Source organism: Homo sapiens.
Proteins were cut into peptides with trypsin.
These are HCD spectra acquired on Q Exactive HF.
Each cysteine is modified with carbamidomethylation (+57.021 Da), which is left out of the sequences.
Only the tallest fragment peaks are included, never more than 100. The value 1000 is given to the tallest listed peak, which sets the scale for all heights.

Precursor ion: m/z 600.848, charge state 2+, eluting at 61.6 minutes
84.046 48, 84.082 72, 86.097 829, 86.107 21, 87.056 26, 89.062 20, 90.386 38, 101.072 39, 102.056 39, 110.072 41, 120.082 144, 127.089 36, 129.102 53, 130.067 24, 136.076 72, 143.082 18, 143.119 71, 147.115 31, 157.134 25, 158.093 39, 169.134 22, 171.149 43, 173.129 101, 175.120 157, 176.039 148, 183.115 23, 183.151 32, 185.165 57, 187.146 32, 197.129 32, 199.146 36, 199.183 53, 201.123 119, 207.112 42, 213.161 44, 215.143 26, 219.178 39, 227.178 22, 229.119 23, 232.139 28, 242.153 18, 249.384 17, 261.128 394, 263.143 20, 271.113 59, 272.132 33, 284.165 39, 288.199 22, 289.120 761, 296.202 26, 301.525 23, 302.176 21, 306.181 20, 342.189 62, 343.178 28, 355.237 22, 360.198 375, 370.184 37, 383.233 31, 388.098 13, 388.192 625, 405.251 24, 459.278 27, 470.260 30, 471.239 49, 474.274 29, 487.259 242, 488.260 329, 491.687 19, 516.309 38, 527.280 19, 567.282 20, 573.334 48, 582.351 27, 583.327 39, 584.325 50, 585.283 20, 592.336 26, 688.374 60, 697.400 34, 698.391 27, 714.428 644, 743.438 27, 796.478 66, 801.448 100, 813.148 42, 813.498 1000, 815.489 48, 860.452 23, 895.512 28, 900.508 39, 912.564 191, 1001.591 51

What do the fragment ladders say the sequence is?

Neutral mass 1199.681 Da (precursor m/z 600.848, 2+).

y series, read from the C-terminus, starting from water plus a proton (19.018):
y1 175.120: +156.102 = R
y3 360.198: +185.078 = possibly A + N, or G + Q (order not shown)
y4 488.260: +128.062 = Q
y6 714.428: +226.168 = perhaps L/I + L/I
y7 813.498: +99.070 = V
y8 912.564: +99.066 = V
How far from the last y ion to MH+? 288.12 = possibly C(+57.02) + K (order not shown)

b series | from N-terminus | start H+ (1.007):
b1 176.039: +175.032 = M(+15.99) with the terminal +27.99
b2 289.120: +113.081 = L/I
b3 388.192: +99.072 = V
b4 487.259: +99.067 = V

Putting the steps together: [Formyl]-M[Oxidation]LVV[226.168]Q[185.078]R. This is not a full sequence. L is written for L/I.

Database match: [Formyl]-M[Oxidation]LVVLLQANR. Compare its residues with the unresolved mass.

226.168: LL, 226.168 by calculation
185.078: AN, 185.080 by calculation
Peptide mass: 1199.670 Da (calculated).

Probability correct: 0.90
Assignments:
84.05: imm Q-NH3
86.10: imm L/I
87.06: imm N
101.07: imm Q
158.09: y1-NH3
171.15: internal VV-CO
175.12: y1
176.04: b1
185.17: internal LV-CO
199.15: internal VV
199.18: internal LL-CO
213.16: internal LV
227.18: internal LL
242.15: internal LQ
261.13: a2
271.11: b2-H2O
272.13: y2-NH3
289.12: b2
342.19: y3-H2O
343.18: y3-NH3
355.24: internal LLQ
360.20: y3
370.18: b3-H2O
388.19: b3
471.24: y4-NH3
487.26: b4
488.26: y4
584.33: y5-NH3
592.34: prec-NH3 2+
697.40: y6-NH3
714.43: y6
796.48: y7-NH3
813.50: y7
912.56: y8